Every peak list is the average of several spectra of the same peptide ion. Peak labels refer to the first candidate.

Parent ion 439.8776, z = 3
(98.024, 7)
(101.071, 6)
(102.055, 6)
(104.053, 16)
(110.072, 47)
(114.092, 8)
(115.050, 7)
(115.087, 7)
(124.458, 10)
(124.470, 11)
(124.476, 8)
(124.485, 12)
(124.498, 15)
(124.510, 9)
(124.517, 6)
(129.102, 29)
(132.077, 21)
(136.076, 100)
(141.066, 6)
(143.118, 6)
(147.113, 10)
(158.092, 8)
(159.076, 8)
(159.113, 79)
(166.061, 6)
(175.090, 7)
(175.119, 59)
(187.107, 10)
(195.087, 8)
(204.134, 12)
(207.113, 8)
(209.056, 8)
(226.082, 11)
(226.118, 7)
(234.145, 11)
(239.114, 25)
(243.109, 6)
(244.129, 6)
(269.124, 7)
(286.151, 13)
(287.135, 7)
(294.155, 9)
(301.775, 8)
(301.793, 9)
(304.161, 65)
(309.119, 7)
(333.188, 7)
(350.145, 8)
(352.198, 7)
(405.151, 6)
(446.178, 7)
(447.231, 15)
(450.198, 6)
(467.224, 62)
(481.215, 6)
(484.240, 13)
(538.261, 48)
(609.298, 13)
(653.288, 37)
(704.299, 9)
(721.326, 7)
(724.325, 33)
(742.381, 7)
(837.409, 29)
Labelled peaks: y_1 = 175.119, y_2 = 304.161, y_3 = 467.224, y_4 = 538.261, y_5 = 653.288, y_6 = 724.325, y_7 = 837.409, b_2 = 243.109, b_4 = 481.215, y_1-NH3 = 158.092, y_2-H2O = 286.151, y_2-NH3 = 287.135, y_3-NH3 = 450.198, b_2-NH3 = 226.082, int. TH = 239.114, int. THL = 352.198, imm Q = 101.071, imm E = 102.055, imm H = 110.072, imm Y = 136.076
Ranked matches:
#1 NQTHLADAYER 0.99
Modifications: none
Chemical formula: C55H84N18O20
Calculated monoisotopic mass: 1316.6109 Da
Share of listed intensity explained: 54%
Bonds covered: 8 of 10
Protein match: Glucose-6-phosphate 1-dehydrogenase (zwf, P0AC53)
Species: Escherichia coli
Order not shown by the fragments: N1-Q2, T3-H4

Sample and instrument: Sample origin: Escherichia coli. The method of fragmentation was HCD.